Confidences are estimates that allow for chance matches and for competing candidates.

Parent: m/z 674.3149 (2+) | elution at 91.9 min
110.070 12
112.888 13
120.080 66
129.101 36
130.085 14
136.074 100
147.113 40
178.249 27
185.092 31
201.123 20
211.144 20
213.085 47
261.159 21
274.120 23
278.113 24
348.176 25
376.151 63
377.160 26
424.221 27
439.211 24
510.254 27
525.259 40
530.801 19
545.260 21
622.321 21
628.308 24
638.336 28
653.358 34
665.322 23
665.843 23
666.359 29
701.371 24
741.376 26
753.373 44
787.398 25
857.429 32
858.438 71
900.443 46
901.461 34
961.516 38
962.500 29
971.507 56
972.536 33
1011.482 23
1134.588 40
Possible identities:
- DGFQFDITYNK, high
Elemental formula: C62H86N14O20; Calculated mass: 1346.6143 Da; Precursor mass error: +0.7 ppm; Matched intensity: 33%; Bond coverage: 6 of 10; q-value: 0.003; Observed mass: 1346.615 Da; Residues whose order the peaks leave open: D1-Q4, D6-I7
Identified fragments:
immonium F	120.080
y1-H2O	129.101
y1-NH3	130.085
immonium Y	136.074
y1	147.113
y2	261.159
y3	424.221
y4	525.259
precursor-H2O^2	665.322
y6	753.373
y7	900.443
y8-NH3	1011.482

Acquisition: Sample conditions: organism: Saccharomyces cerevisiae. Proteins were digested with trypsin. Fragmentation was done with HCD.